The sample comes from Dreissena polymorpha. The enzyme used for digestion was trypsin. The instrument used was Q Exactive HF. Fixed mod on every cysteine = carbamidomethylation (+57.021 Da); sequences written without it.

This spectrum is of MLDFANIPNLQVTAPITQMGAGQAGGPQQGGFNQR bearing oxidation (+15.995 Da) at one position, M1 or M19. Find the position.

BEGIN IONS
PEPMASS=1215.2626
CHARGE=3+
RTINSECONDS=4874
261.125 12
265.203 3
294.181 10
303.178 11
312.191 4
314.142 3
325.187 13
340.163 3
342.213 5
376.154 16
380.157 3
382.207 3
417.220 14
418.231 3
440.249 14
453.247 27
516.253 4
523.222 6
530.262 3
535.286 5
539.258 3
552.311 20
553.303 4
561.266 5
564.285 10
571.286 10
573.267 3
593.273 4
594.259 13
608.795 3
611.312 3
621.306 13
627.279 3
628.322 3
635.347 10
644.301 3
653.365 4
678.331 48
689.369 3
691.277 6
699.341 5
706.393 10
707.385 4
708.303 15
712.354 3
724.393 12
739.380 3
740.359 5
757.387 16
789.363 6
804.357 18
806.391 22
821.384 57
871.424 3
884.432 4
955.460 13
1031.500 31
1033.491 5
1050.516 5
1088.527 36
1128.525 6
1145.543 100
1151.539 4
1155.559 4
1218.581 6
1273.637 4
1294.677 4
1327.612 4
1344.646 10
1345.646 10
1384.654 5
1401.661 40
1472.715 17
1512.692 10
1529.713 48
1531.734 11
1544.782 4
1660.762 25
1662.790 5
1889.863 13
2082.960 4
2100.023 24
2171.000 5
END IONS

M1 bears the modification, and the peptide is M[+15.9949]LDFANIPNLQVTAPITQMGAGQAGGPQQGGFNQR. A modification at M1 accounts for b7 at 821.384, y17 at 1660.762 and y21 at 2100.023, whereas one at M19 does not.

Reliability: 99%
Annotated peaks: b2 (261.125), internal PIT-H2O (294.181), y2 (303.178), internal PIT (312.191), internal NIP (325.187), internal GGPQ (340.163), b3 (376.154), y3 (417.220), internal PITQ (440.249), internal PNLQ (453.247), y9 2+ (516.253), b4 (523.222), b5-CH4SO (530.262), internal PNLQV (552.311), y4 (564.285), internal PITQM (571.286), y11 2+ (573.267), b5 (594.259), y12 2+ (608.795), y5 (621.306), b6-CH4SO (644.301), internal PNLQVT (653.365), y6 (678.331), b6-NH3 (691.277), b6 (708.303), b7-CH4SO (757.387), y7-NH3 (789.363), b7-NH3 (804.357), y7 (806.391), b7 (821.384), y9 (1031.500), y21 2+ (1050.516), y10 (1088.527), b10-NH3 (1128.525), b10 (1145.543), b11 (1273.637), y13-NH3 (1327.612), y13 (1344.646), y13 iso1 (1345.646), y14-NH3 (1384.654), y14 (1401.661), y15 (1472.715), y16-NH3 (1512.692), y16 (1529.713), b14 (1544.782), y17 (1660.762), y19 (1889.863), y21-NH3 (2082.960), y21 (2100.023), y22 (2171.000)